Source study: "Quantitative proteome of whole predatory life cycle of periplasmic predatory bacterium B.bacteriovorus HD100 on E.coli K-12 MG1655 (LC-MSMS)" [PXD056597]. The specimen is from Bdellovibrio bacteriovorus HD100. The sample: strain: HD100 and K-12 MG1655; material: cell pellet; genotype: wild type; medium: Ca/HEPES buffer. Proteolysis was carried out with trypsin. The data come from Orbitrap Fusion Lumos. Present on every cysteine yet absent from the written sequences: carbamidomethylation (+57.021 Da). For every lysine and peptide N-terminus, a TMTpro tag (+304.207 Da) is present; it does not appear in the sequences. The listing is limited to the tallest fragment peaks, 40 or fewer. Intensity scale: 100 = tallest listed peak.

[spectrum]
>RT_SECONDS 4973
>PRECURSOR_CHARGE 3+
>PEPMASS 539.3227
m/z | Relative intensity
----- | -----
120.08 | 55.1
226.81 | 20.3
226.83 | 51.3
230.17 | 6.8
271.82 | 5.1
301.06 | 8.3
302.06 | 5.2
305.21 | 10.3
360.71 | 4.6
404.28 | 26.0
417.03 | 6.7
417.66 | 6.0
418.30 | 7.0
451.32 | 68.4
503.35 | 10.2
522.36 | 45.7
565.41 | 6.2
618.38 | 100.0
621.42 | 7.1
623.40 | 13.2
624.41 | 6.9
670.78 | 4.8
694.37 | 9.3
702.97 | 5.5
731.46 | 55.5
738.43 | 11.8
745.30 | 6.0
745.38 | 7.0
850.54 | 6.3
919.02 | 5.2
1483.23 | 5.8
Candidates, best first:
1. VVDLFDTAK (firm)
Modifications: only the fixed ones
Chemical formula: C62[13C]14H124N12[15N]4O21
Bonds covered: 8 of 8
Taxon: Bdellovibrio bacteriovorus
Measured neutral mass: 1614.946 Da
Residues the ladder does not order: none
Fragment ions: 618.38: b3, 451.32: y1, 731.46: b4, 120.08: imm F, 522.36: y2, 404.28: b1, 623.40: y3, 738.43: y4, 305.21: whole tag, 503.35: b2, 360.71: y4-H2O++